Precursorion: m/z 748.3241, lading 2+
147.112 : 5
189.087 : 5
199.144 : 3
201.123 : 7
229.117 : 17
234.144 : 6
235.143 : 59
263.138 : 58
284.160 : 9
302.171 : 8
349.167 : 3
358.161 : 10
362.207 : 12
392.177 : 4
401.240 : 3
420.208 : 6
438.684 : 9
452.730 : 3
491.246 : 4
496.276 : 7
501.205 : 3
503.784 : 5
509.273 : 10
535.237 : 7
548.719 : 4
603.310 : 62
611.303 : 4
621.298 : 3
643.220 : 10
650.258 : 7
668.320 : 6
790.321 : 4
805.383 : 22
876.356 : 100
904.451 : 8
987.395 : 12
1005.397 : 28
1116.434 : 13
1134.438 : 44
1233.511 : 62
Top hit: YVVEEPEDDADSK
Confidence: almost certain, 99%
Modifications: none
Molecular formula: C63H94N14O28
Precursor error: -1.7 ppm
Measured neutral mass: 1494.634 Da
Ion assignments:
ion	m/z
y1	147.112
y2	234.144
y3	349.167
y4	420.208
y5	535.237
y6	650.258
y8	876.356
y8^2	438.684
y9	1005.397
y10	1134.438
y11	1233.511
b2	263.138
b3	362.207
b4	491.246
y9-18	987.395
y10-18	1116.434
a2	235.143
VV internal	199.144
VE-28 internal	201.123
VE internal	229.117
VEE internal	358.161
PEDDAD internal	643.220

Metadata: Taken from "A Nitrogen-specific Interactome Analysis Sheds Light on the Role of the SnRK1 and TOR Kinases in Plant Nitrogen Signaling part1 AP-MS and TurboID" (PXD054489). Organism(s): Arabidopsis thaliana. Recorded for this sample: strain: PSB-D cell culture; material: cell suspension culture cells. Digestion protease: trypsin. Data acquired on Q Exactive.